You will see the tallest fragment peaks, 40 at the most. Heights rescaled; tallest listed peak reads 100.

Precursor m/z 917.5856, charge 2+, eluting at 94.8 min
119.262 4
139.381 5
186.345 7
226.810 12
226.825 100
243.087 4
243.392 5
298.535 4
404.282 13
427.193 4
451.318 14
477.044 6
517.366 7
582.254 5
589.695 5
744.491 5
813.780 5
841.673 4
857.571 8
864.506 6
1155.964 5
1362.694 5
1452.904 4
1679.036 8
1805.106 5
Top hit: (tmtpro)-VLINLLENAVK(tmtpro) (prob. 99%)
Calculated mass: 1833.1585 Da
Error: -1.0 ppm
Intensity explained: 21%
Cleavages seen: 6 of 10
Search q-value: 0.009
Precursor neutral mass: 1833.157 Da
Annotated peaks: 451.318 y1, 864.506 y5, 404.282 b1, 517.366 b2, 744.491 b4, 857.571 b5

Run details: Protease used: trypsin. Instrument for these spectra: Orbitrap Fusion Lumos.